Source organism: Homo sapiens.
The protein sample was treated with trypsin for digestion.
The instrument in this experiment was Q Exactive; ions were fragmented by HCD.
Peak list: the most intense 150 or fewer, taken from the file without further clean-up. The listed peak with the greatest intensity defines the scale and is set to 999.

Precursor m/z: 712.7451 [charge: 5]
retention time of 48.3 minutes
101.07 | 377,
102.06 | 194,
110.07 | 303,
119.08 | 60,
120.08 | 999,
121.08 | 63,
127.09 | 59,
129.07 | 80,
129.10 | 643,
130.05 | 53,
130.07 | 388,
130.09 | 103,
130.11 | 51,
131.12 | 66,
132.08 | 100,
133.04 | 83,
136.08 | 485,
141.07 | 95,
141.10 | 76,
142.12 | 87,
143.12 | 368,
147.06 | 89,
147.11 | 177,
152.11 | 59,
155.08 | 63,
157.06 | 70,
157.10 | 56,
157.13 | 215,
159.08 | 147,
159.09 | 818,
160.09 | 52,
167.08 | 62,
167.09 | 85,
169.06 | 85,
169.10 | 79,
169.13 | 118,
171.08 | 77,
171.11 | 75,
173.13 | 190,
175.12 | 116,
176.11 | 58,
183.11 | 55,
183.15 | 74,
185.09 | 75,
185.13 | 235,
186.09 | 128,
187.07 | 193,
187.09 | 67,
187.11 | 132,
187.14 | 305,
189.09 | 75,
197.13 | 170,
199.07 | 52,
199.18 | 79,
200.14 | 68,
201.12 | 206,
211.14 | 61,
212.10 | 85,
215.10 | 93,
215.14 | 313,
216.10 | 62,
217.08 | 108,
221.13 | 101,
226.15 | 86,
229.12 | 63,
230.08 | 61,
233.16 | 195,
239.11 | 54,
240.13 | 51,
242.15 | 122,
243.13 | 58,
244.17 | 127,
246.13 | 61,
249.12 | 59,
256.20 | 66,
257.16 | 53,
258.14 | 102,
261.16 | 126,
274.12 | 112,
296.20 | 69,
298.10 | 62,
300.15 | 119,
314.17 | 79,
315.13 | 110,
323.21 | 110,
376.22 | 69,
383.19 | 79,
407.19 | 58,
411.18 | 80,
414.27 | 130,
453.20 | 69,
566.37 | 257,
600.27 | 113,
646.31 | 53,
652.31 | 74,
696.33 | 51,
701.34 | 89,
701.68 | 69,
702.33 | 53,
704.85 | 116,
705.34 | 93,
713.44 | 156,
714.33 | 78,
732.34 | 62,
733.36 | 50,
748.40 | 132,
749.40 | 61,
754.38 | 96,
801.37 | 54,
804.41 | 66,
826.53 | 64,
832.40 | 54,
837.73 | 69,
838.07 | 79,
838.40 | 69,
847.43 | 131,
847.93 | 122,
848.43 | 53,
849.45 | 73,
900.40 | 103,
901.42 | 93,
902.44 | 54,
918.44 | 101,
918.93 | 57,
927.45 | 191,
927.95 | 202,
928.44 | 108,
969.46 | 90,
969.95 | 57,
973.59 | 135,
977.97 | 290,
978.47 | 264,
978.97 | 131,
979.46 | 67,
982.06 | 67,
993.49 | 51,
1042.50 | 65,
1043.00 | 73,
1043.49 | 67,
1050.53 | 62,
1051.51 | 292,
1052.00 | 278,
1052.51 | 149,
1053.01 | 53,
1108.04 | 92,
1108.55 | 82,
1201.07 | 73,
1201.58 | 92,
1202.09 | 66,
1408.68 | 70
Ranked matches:
  LTVDTDSWLQGEIFTC(cam)SVVHEALHNH(cam)HTQK (0.10)
  LTVDTDSWLQGEIFTC(cam)SVVHEALHNHH(cam)TQK (0.10)
  LTVDTDSWLQGEIFTC(cam)SVVHEALH(cam)NHHTQK (0.10)
  LTVDTDSWLQGEIFTC(cam)SVVH(cam)EALHNHHTQK (0.05)
Observed mass: 3558.689 Da
Matched peaks for the leading candidate:
- 101.07: immonium Q
- 102.06: immonium E
- 110.07: immonium H
- 120.08: immonium F
- 121.08: immonium F M+1
- 129.10: y1-H2O
- 130.09: y1-NH3
- 133.04: immonium C(cam)
- 147.11: y1
- 159.09: immonium W
- 160.09: immonium W M+1
- 187.14: a2
- 197.13: b2-H2O
- 215.14: b2
- 257.16: y2-H2O
- 258.14: y2-NH3
- 296.20: b3-H2O
- 300.15: internal GEI
- 314.17: internal EAL
- 315.13: internal QGE
- 376.22: y3
- 652.31: y16^3+
- 696.33: y11-NH3^2+
- 701.34: y17^3+
- 704.85: y11^2+
- 705.34: y11^2+ M+1
- 732.34: b7
- 754.38: y12^2+
- 847.43: y14^2+
- 847.93: y14^2+ M+1
- 848.43: y14^2+ M+2
- 927.45: y15^2+
- 927.95: y15^2+ M+1
- 928.44: y15^2+ M+2
- 969.46: y16-NH3^2+
- 977.97: y16^2+
- 978.47: y16^2+ M+1
- 978.97: y16^2+ M+2
- 979.46: y16^2+ M+3
- 1042.50: y17-H2O^2+
- 1043.00: y17-H2O^2+ M+1
- 1051.51: y17^2+
- 1052.00: y17^2+ M+1
- 1052.51: y17^2+ M+2
- 1053.01: y17^2+ M+3
- 1108.04: y18^2+
- 1108.55: y18^2+ M+1
- 1201.07: y20^2+
- 1201.58: y20^2+ M+1
- 1202.09: y20^2+ M+2
- 1408.68: y11